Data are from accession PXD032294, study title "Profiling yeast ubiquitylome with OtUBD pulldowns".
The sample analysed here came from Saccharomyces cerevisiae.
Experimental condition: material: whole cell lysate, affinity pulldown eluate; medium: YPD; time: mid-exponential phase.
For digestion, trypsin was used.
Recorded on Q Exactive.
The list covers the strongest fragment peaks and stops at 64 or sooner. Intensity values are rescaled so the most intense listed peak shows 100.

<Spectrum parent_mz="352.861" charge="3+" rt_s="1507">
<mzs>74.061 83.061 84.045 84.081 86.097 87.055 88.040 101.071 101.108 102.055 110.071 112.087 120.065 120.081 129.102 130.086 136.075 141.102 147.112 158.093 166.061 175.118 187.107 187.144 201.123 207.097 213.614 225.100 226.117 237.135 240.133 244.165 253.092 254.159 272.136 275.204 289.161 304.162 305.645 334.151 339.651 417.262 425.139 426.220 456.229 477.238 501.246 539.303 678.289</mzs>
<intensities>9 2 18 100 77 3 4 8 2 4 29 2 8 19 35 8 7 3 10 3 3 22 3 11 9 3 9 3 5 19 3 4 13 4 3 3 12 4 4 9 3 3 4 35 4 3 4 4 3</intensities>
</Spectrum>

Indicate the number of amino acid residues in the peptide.
It has 8 residues.

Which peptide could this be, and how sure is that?
KQNFIHNR
Estimated confidence: almost certain, 98%
Lower-ranked matches: none in contention

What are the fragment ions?
84.045 imm(Q-NH3) | 84.081 imm(K-NH3) | 86.097 imm(L/I) | 87.055 imm(N) | 101.071 imm(Q) | 101.108 a1 | 110.071 imm(H) | 112.087 imm(R-NH3) | 120.081 b2-H2O(2+) | 158.093 y1-NH3 | 175.118 y1 | 213.614 y3(2+) | 240.133 b2-NH3 | 272.136 y2-NH3 | 289.161 y2 | 426.220 y3 | 456.229 y7-NH3(2+) | 501.246 b4-NH3 | 539.303 y4

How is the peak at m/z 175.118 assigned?
At m/z 175.118: y1, corresponding to the last residue (R), charge 1+.

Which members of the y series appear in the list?
y1, y2, y3 and y4.

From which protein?
Suppressor of yeast profilin deletion (SYP1, P25623), residues 531 to 538.

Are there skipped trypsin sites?
The enzyme failed to cut after K1, giving a count of 1.